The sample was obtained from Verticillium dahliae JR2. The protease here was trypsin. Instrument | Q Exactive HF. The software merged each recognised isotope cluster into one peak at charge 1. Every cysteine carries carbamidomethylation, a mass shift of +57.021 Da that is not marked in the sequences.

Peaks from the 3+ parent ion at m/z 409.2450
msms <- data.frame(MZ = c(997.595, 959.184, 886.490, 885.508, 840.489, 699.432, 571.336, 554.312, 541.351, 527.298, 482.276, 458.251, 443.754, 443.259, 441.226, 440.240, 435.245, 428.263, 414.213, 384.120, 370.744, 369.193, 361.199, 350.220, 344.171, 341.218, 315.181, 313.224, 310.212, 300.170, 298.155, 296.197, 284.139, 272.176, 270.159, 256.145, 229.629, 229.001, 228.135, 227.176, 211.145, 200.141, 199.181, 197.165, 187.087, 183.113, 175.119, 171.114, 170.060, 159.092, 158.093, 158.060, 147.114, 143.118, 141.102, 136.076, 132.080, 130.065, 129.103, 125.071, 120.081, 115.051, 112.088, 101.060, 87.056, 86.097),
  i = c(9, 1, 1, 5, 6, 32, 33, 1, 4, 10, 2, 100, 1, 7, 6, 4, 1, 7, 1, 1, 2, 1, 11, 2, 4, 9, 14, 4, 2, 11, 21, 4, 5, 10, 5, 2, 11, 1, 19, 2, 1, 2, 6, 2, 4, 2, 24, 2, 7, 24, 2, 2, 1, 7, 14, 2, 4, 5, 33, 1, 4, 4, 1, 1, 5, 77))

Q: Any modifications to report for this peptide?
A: None.

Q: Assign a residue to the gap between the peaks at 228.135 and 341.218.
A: The spacing of 113.083 matches leucine or isoleucine (L/I), whose residue mass is 113.084.

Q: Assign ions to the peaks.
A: y1 +R (175.119), y2 +W (361.199), y3 +P (458.251), y3^2 (229.629), y4 +I (571.336), y5 +K (699.432), y5^2 (350.220), y6 +W (885.508), y6^2 (443.259), b2 +GG (115.051), b3 +L (228.135), b4 +L (341.218), b5 +W (527.298), y1-17 (158.093), y2-17 (344.171), y3-18 (440.240), y3-17 (441.226), y4-17 (554.312), a2 (87.056), a3 (200.141), a4 (313.224), internal GL-28 (143.118), internal GL (171.114), internal LL-28 (199.181), internal IP (211.145), internal LL (227.176), internal PW-28 (256.145), internal LW-28 (272.176), internal PW (284.139), internal LW (300.170), internal WK (315.181), internal LWK (428.263), internal LLWK (541.351), imm L/I (86.097), imm R-17 (112.088), imm W (159.092)

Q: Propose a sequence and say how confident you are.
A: GGLLWKIPWR, firm